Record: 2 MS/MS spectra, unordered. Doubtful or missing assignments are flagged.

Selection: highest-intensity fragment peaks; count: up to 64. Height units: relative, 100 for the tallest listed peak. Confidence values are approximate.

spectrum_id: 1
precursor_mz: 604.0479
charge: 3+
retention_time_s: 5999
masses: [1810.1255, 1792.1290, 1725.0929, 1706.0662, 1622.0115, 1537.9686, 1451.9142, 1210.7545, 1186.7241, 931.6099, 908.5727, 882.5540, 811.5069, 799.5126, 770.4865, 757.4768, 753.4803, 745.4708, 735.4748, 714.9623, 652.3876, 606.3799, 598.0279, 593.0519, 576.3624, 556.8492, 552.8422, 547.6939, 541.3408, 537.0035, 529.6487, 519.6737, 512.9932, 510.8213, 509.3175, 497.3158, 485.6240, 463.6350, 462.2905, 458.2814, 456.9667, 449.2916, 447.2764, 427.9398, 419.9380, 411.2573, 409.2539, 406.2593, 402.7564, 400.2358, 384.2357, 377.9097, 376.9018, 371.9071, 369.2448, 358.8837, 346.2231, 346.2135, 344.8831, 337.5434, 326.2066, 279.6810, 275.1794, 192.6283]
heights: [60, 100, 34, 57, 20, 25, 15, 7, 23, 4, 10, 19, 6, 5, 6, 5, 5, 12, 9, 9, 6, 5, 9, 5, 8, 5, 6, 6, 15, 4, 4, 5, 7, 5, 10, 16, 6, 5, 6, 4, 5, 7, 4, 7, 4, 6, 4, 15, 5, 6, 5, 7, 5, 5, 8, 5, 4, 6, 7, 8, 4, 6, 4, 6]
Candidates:
- IPFALGAVLAVVALWLR picked at isotope +1 (confidence 40%)
- something unlisted (confidence 60%)
Peak assignments:
  598.0279 p-NH3³⁺
  652.3876 b7-H2O
  757.4768 y6
  882.5540 b9
  1210.7545 y11
  1451.9142 y14

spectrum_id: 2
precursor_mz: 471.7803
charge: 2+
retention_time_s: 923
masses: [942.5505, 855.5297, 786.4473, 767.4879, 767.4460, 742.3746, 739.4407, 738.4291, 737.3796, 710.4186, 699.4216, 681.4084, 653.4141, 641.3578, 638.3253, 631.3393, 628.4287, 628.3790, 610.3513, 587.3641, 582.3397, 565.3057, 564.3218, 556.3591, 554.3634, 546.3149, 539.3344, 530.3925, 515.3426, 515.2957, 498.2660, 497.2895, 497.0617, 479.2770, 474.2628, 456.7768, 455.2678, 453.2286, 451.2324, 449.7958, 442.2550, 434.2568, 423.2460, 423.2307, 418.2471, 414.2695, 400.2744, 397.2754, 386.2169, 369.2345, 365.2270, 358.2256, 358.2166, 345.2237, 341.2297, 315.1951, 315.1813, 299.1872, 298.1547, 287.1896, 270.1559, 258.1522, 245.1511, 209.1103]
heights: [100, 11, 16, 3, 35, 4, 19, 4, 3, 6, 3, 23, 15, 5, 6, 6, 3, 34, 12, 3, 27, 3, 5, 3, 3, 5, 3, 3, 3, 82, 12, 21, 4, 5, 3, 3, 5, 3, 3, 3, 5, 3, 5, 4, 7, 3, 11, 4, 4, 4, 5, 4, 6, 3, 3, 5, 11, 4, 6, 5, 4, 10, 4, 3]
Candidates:
- SARLPGVSR (confidence 99%)
Peak assignments:
  258.1522 y5²⁺
  287.1896 a3
  298.1547 b3-NH3
  315.1813 b3
  341.2297 int ARL
  418.2471 y4
  497.2895 y5-H2O
  498.2660 y5-NH3
  515.2957 y5
  564.3218 b6-H2O
  565.3057 b6-NH3
  582.3397 b6
  628.3790 y6
  653.4141 a7
  681.4084 b7
  767.4460 y7-NH3
  855.5297 y8
  942.5505 p

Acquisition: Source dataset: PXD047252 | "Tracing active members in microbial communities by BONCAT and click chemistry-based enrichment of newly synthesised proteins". Organisms in this study: Saccharomyces cerevisiae and Escherichia coli str. K-12 substr. W3110. Sample conditions: material: biogas reactor cell suspension; treatment: ethanol with azidohomoalanine; time: 24 h; extract: newly synthesised protein eluate (amino acid-blocked streptavidin beads). Proteolysis: trypsin. Acquisition was done on Bruker Daltonics timsTOF series.